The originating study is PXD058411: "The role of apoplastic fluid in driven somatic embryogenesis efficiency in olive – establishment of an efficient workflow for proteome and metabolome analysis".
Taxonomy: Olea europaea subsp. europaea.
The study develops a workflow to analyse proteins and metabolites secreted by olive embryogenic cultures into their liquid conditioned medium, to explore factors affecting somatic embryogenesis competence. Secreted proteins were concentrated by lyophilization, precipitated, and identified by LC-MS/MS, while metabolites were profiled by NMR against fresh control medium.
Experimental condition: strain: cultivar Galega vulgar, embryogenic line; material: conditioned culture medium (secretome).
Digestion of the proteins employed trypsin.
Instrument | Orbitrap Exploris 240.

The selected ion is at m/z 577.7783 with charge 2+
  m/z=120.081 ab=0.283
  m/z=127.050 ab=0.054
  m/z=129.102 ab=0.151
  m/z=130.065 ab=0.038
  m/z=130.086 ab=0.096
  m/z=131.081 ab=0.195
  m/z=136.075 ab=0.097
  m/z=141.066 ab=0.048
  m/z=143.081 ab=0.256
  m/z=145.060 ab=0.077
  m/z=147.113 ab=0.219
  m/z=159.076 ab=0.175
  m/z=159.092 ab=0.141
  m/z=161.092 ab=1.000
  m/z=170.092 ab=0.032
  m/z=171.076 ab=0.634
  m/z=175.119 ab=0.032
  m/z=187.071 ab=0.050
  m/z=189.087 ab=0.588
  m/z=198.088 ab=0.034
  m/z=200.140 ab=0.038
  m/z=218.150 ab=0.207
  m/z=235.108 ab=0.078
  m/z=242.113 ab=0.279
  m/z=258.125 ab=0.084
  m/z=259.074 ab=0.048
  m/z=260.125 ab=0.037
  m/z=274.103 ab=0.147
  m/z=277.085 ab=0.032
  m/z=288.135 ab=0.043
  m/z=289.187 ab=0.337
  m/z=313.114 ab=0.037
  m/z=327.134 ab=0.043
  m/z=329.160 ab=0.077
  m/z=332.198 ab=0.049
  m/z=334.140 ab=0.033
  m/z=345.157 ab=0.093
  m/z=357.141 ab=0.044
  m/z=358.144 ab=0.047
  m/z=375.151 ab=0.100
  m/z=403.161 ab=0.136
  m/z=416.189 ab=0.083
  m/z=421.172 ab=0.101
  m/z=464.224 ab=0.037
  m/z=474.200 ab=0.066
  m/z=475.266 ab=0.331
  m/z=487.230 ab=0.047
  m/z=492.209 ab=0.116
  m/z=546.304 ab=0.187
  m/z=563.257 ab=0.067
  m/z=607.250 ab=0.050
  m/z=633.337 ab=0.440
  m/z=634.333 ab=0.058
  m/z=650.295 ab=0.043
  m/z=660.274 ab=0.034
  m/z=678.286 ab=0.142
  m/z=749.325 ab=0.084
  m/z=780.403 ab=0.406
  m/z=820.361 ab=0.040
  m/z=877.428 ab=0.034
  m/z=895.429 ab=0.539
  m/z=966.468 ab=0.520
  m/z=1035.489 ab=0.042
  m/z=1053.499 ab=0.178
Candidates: {"TSADFSAWAAK": "high"}
Error: +1.4 ppm
Matched intensity: 84%
Backbone bonds with an ion: 10 of 10
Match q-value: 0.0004
Source protein: Cucumber peeling cupredoxin-like (OLEA9_A099709, A0A8S0UYV4)
Measured neutral mass: 1153.542 Da
Order not fixed by the main ion series: none
Peak labels:
120.081,imm. F
129.102,y1-H2O
130.086,y1-NH3
131.081,int(SA-CO)
141.066,int(SA-H2O)
143.081,int(AA)
147.113,y1
159.076,int(SA)
159.092,imm. W
161.092,a2
171.076,b2-H2O
187.071,int(AD)
189.087,b2
200.140,y2-H2O
218.150,y2
235.108,int(FS)
242.113,b3-H2O
258.125,int(AW)
260.125,b3
274.103,int(SAD)
289.187,y3
329.160,int(AWA)
334.140,int(ADF)
345.157,int(SAW)
357.141,b4-H2O
375.151,b4
416.189,int(SAWA)
421.172,int(SADF)
475.266,y4
546.304,y5
633.337,y6
780.403,y7
895.429,y8
966.468,y9
1035.489,y10-H2O
1053.499,y10